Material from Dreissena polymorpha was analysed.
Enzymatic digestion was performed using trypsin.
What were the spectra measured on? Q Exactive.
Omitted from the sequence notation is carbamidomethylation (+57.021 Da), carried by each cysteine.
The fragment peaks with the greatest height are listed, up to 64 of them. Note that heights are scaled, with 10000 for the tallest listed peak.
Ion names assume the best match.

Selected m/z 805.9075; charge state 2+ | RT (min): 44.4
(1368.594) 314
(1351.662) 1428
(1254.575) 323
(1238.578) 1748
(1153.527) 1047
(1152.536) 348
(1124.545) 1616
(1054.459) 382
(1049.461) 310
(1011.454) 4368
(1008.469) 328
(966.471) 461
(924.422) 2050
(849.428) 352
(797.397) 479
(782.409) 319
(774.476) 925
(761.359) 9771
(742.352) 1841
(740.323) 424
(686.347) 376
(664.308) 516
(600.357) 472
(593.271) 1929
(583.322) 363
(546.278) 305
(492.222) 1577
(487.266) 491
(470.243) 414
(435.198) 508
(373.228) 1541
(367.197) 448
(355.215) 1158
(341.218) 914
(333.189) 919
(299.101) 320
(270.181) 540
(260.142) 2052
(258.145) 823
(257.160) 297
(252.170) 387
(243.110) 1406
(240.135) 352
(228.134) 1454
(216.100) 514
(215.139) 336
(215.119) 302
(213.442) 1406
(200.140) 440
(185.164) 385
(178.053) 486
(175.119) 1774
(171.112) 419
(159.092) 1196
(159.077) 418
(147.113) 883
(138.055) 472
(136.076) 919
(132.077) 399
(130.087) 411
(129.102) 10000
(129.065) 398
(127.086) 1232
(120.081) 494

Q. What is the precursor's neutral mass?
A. By the relation M = (m/z − 1.00728) × 2, M is 1609.800 Da.

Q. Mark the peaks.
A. 129.102 y1-H2O, 130.087 y1-NH3, 136.076 Y immonium, 147.113 y1, 159.077 int(TG), 200.140 int(LN-CO), 228.134 int(LN), 257.160 y2-H2O, 258.145 y2-NH3, 260.142 b2, 341.218 int(LNI), 355.215 b3-H2O, 373.228 b3, 435.198 y3, 470.243 b4-NH3, 487.266 b4, 492.222 y4, 583.322 b5-NH3, 593.271 y5, 600.357 b5, 664.308 y6, 761.359 y7, 797.397 prec-NH3 2+, 924.422 y8, 1011.454 y9, 1124.545 y10, 1238.578 y11, 1351.662 y12

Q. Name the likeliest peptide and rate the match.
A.
1) MKLNISYPATGCQK: secure, 99%

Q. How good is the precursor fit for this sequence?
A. The deviation from the calculated m/z of 805.9051 is +3.0 ppm.

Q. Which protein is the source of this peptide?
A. 40S ribosomal protein S6 (DPMN_110450, A0A9D4KD07), residues 1 to 14.